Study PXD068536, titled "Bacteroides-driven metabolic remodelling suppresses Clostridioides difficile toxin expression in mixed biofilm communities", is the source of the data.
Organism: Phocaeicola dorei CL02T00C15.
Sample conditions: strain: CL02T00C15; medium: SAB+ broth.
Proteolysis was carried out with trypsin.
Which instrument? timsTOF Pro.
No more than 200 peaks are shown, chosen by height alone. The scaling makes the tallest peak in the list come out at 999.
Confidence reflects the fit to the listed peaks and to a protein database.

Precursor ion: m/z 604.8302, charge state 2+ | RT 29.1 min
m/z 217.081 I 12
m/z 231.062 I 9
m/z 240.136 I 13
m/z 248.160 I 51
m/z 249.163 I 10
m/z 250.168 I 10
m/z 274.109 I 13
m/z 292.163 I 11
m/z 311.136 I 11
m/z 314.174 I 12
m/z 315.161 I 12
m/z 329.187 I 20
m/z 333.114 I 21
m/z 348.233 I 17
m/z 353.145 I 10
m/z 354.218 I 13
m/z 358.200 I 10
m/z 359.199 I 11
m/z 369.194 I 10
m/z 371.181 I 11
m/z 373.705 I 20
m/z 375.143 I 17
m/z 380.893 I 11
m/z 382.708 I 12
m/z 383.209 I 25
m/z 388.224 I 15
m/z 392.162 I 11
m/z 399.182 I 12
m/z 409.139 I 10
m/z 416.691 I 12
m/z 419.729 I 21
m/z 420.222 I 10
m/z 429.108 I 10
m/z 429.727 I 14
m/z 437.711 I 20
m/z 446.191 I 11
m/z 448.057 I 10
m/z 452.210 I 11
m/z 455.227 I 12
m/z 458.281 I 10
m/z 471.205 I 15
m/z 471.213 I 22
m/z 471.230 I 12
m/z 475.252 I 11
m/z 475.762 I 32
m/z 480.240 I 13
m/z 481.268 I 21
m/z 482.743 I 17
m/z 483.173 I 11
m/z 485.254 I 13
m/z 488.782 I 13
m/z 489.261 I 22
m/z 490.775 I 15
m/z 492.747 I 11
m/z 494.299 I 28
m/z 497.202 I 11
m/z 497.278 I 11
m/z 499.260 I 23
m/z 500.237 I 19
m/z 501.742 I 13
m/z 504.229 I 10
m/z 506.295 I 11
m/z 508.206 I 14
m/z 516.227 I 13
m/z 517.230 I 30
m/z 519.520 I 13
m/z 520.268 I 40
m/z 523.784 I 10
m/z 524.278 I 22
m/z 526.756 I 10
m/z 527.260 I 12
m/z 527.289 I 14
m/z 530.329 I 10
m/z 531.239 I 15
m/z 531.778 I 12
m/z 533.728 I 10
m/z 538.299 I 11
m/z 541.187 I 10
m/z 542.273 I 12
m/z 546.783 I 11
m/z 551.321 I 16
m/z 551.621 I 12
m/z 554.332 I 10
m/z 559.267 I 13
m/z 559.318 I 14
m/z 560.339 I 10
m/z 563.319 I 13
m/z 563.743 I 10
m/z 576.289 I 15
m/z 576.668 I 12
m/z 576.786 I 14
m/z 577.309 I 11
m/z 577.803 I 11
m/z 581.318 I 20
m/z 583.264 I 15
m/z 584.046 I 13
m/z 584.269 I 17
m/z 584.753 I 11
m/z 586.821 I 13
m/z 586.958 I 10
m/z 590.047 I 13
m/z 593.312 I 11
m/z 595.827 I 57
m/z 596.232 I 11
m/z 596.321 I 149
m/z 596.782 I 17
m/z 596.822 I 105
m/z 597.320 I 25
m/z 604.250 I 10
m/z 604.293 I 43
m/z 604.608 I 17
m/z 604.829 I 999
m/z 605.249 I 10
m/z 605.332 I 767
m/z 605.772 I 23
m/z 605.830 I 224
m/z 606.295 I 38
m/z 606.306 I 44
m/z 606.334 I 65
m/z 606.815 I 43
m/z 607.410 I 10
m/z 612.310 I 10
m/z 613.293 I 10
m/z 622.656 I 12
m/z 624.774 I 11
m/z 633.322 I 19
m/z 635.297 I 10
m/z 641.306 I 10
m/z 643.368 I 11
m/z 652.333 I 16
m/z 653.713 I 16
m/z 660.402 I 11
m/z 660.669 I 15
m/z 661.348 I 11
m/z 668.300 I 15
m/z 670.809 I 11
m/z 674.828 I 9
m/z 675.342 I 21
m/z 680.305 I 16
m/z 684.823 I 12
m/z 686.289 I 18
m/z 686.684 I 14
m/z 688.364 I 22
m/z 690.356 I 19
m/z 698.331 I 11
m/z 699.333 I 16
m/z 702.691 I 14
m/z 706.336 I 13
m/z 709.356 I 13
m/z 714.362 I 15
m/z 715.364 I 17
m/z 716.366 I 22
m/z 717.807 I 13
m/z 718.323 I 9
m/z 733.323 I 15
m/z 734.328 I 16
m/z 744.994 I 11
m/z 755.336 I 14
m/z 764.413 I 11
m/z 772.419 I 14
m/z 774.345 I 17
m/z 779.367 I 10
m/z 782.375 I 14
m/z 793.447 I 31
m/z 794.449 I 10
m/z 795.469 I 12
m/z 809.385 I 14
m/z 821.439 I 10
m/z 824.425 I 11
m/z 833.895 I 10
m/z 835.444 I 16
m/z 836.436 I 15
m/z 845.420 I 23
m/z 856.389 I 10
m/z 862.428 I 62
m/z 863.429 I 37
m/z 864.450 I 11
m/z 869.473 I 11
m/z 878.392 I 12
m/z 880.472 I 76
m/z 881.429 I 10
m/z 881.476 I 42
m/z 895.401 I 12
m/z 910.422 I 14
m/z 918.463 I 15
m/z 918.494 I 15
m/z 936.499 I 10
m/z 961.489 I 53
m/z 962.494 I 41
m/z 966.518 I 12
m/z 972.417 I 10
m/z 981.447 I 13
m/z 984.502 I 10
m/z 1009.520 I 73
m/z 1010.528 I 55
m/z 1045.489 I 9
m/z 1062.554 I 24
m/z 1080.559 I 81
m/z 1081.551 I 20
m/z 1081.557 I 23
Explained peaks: 604.83 (precursor(2+)); 605.33 (precursor(2+)+i); 605.83 (precursor(2+)+2i); 596.32 (precursor-NH3(2+)); 596.82 (precursor-NH3(2+)+i); 1080.56 (y10); 880.47 (y8); 1009.52 (y9); 606.33 (precursor(2+)+3i); 862.43 (b8); 595.83 (precursor-H2O(2+)); 1010.53 (y9+i); 961.49 (b9); 248.16 (y2); 881.48 (y8+i); 962.49 (b9+i); 863.43 (b8+i); 793.45 (y7); 494.30 (y4); 597.32 (precursor-NH3(2+)+2i); 1062.55 (b10); 1081.56 (y10+i); 845.42 (b8-NH3); 329.19 (b3); 715.36 (b7); 584.27 (b6-H2O); 388.22 (y7-H2O(2+)); 531.78 (b10(2+)); 399.18 (b4-NH3); 455.23 (b5-H2O); 698.33 (b7-NH3); 249.16 (y2+i); 794.45 (y7+i)
Peptide: KAESGELFVTK [very strong, 99%]
Molecular formula: C54H89N13O18
Calculated mass: 1207.6449 Da
Mass error: +0.8 ppm
Cleavages seen: 8 of 10
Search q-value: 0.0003
Source protein: Large ribosomal subunit protein uL22 (rplV, A0A076IZ53)
Position in protein: 82-92
Species: Phocaeicola dorei
Order not shown by the fragments: G5-L7